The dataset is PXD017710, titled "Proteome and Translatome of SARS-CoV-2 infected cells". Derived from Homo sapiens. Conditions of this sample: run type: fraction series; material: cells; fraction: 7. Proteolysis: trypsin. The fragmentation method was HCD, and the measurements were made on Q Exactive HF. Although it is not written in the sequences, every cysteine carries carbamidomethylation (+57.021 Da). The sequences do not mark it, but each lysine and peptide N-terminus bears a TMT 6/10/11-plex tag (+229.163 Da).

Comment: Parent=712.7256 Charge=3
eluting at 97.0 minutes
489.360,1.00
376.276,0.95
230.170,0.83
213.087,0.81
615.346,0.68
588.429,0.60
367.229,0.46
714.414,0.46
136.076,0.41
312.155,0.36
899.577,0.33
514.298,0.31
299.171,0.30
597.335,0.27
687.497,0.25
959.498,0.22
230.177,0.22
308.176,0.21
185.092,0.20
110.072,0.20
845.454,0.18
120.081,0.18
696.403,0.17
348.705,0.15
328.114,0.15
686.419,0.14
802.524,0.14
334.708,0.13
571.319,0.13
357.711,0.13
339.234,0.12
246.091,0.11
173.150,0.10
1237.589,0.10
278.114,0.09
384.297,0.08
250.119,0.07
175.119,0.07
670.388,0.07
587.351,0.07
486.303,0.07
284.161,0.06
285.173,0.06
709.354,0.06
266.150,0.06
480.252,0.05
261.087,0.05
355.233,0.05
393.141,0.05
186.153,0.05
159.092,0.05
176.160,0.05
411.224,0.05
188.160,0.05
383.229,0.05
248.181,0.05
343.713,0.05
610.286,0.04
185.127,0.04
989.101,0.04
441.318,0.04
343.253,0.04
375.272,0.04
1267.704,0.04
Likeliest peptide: HFTVMNYDPDVVLK
Conf.: 99%
Modified residues: only the fixed ones; Error: +2.7 ppm; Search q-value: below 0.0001; Source protein: Tubulin--tyrosine ligase-like protein 12 (TTLL12, Q14166); Position in protein: 511-524; Organism: Homo sapiens; Observed mass: 2135.155 Da
Fragment annotation: 376.28 -> y1, 489.36 -> y2, 588.43 -> y3, 687.50 -> y4, 802.52 -> y5, 899.58 -> y6, 367.23 -> b1, 514.30 -> b2, 615.35 -> b3, 308.18 -> b3++, 714.41 -> b4, 357.71 -> b4++, 845.45 -> b5, 959.50 -> b6, 480.25 -> b6++, 1237.59 -> b8, 597.34 -> b3-H2O, 299.17 -> b3-H2O++, 696.40 -> b4-H2O, 348.71 -> b4-H2O++, 610.29 -> b8-H2O++, 339.23 -> a1, 486.30 -> a2, 587.35 -> a3, 686.42 -> a4, 185.09 -> DP-CO internal, 213.09 -> DP internal, 246.09 -> MN internal, 250.12 -> NY-CO internal, 278.11 -> NY internal, 312.16 -> PDV internal, 328.11 -> DPD internal, 393.14 -> NYD internal, 411.22 -> PDVV internal, 110.07 -> immonium H, 120.08 -> immonium F, 136.08 -> immonium Y, 230.17 -> intact tag